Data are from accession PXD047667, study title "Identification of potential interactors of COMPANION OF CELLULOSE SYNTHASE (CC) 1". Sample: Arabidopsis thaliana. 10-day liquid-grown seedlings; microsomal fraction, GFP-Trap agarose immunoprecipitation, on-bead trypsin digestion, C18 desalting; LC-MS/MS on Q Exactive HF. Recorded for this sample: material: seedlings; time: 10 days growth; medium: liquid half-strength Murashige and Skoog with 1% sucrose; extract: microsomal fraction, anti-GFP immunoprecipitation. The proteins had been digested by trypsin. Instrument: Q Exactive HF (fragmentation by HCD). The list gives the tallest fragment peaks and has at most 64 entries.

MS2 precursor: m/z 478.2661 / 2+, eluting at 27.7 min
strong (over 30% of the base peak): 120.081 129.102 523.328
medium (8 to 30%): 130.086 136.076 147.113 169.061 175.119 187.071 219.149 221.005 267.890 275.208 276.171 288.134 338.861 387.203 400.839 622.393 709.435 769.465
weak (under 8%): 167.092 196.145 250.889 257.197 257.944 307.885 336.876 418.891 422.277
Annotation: Imm-F = 120.081, y1-H2O = 129.102, y1-NH3 = 130.086, y1 = 147.113, b2-H2O = 169.061, b2 = 187.071, y2-H2O = 257.197, y2 = 275.208, internal-FK = 276.171, y3 = 422.277, y4 = 523.328, y5 = 622.393, y6 = 769.465
What it could be:
1. EGFVTFKK | firm
Monoisotopic mass: 954.5175 Da
Precursor mass error: +0.2 ppm
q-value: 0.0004